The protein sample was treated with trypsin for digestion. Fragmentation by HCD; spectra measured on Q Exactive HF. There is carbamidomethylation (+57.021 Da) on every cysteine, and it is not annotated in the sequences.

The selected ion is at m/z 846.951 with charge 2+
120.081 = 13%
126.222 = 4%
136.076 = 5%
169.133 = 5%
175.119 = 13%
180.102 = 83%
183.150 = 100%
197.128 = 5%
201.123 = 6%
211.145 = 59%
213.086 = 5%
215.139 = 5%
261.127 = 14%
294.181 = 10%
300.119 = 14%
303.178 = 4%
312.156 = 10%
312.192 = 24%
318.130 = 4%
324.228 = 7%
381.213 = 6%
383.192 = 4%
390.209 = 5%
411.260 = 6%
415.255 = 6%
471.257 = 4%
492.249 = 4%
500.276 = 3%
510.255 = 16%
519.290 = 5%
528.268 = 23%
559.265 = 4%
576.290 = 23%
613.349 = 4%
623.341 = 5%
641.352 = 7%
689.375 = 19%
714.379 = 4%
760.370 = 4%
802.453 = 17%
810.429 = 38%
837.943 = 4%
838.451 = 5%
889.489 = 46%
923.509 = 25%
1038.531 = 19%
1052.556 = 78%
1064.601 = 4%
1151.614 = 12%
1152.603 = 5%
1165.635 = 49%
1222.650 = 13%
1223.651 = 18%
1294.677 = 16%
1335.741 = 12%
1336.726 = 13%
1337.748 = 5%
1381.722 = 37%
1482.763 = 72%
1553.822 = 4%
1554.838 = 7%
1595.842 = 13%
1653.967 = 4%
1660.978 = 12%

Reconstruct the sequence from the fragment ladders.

Precursor m/z = 846.951, charge = 2+, neutral mass = 1691.887 Da.

y-ion series, C-terminus onward, starting at 19.018 (water plus a proton):
y1 175.119: +156.101 = R
y? 303.178: +128.059 = a gap (could be Q, or A + G, in either order)
y? 390.209: +87.031 = S
y? 576.290: +186.081 = W
y? 689.375: +113.085 = L/I
y? 802.453: +113.078 = L/I
y? 889.489: +87.036 = S
y? 1052.556: +163.067 = Y
y? 1165.635: +113.079 = L/I
y? 1294.677: +129.042 = E
y? 1381.722: +87.045 = S
y? 1482.763: +101.041 = T
y? 1595.842: +113.079 = L/I
Final y -> MH+: 97.05 = P

From the N-terminus, the b series, with one proton (1.007) as its origin:
b2 211.145: +210.138 = a gap (could be L/I + P, in either order)
b3 312.192: +101.047 = T
b5 528.268: +216.076 = a gap (could be D + T, or E + S, in either order)
b6 641.352: +113.084 = L/I

Sequence with mass gaps: PLTSELYSLLWS[128.059 Da]R. Each L may be isoleucine.

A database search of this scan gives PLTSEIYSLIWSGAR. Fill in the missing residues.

128.059 Da is GA, whose residues add up to 128.059.
Total: 1691.888 Da calculated, 1691.887 Da from the precursor.

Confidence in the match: 99%
Annotated peaks:
- Imm-Y, 136.08
- y1, 175.12
- a2, 183.15
- internal LT-H2O, 197.13
- internal SL, 201.12
- b2, 211.15
- internal LT, 215.14
- b3-H2O, 294.18
- internal TSE-H2O, 300.12
- y3, 303.18
- b3, 312.19
- internal TSE, 318.13
- b4-H2O, 381.21
- y4, 390.21
- a5, 500.28
- b5-H2O, 510.26
- b5, 528.27
- y5-NH3, 559.27
- y5, 576.29
- b6-H2O, 623.34
- b6, 641.35
- y6, 689.38
- y7, 802.45
- precursor-H2O(2+), 837.94
- precursor-H2O(2+) isotope, 838.45
- y8, 889.49
- y9, 1052.56
- y10, 1165.64
- y11, 1294.68
- y12, 1381.72
- y13, 1482.76
- y14, 1595.84